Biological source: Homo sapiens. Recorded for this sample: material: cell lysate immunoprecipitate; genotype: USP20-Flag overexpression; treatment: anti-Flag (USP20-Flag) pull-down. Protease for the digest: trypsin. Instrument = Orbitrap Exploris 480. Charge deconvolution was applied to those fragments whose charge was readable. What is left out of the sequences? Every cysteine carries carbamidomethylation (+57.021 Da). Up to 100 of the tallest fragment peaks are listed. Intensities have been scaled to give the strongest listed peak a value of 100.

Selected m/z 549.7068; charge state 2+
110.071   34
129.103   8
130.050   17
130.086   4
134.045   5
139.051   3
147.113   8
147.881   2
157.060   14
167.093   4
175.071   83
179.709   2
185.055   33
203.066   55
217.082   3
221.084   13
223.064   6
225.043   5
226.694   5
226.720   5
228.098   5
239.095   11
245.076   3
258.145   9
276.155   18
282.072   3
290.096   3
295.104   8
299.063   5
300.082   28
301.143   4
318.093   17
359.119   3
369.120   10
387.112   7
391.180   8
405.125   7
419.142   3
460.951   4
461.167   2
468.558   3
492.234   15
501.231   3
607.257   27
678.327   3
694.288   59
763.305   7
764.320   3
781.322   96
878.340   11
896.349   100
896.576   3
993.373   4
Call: DSDSSDTDEK (99%)
Formula: C40H63N11O25; Precursor error: -0.6 ppm; Explained intensity: 76%; Backbone bonds with an ion: 8 of 9; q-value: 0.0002; Protein: Ubiquitin carboxyl-terminal hydrolase 20 (USP20, Q9Y2K6); Location: 262-271; Organism: Homo sapiens; Observed mass: 1097.399 Da; Order not shown by the fragments: D1-S2
Fragment assignments:
y1-H2O	129.103
y1-NH3	130.086
y1	147.113
a2	175.071
b2-H2O	185.055
b2	203.066
internal DT	217.082
internal DE	245.076
y2-H2O	258.145
y2	276.155
a3	290.096
b3-H2O	300.082
b3	318.093
b4-H2O	387.112
y3	391.180
b4	405.125
internal SDTD	419.142
y4	492.234
y5	607.257
y6	694.288
y7-H2O	763.305
y7	781.322
y8-H2O	878.340
y8	896.349